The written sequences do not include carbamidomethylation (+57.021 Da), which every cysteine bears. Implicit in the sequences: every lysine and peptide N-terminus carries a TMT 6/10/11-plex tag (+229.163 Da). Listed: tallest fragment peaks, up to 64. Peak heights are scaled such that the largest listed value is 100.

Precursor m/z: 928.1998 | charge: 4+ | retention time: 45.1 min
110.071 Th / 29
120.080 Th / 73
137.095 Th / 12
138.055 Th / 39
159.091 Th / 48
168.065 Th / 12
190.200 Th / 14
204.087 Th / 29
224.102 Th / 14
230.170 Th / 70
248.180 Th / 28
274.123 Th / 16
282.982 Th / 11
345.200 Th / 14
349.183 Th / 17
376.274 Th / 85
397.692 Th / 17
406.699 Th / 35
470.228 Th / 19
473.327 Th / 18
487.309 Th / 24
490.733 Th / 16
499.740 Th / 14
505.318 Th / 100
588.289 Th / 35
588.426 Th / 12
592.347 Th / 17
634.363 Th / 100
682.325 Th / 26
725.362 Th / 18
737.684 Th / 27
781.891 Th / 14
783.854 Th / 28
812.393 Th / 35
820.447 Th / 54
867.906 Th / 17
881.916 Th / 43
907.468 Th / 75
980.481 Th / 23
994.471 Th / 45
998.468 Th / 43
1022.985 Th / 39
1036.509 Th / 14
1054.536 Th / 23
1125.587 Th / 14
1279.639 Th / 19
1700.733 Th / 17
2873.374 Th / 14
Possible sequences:
* DGWHSWPIAHQW[+31.9898]PQGPSAVDAAFSWEEK, 85%
* something unlisted, 15%
Modified residues: dioxidation on W12; Elemental formula: C166[13C]8H239N41[15N]2O48; Share of listed intensity explained: 75%; Source protein: Hemopexin (HPX, P02790); Species: Homo sapiens; Measured neutral mass: 3708.770 Da; Order not shown by the fragments: G2-W3, P7-A9, H10-W12, P13-Q14, P16-A21
Ions assigned:
- 110.071: imm(H)
- 120.080: imm(F)
- 159.091: imm(W)
- 230.170: cleaved tag
- 345.200: b1
- 376.274: y1
- 397.692: b5-H2O++
- 406.699: b5++
- 470.228: internal PSAVD
- 487.309: y2-H2O
- 490.733: b6-H2O++
- 499.740: b6++
- 505.318: y2
- 588.289: b3
- 634.363: y3
- 682.325: b15+++
- 725.362: b4
- 812.393: b5
- 820.447: y4
- 881.916: b12++
- 907.468: y5
- 994.471: b14++
- 998.468: b6
- 1022.985: b15++
- 1054.536: y6
- 1125.587: y7
- 1279.639: b9
- 2873.374: b24-NH3

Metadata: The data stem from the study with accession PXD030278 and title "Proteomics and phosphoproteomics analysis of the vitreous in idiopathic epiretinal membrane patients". The sample derives from Homo sapiens. Sample details: material: vitreous humor. Protease for the digest: trypsin. Which instrument and fragmentation? Orbitrap Exploris 480 and HCD.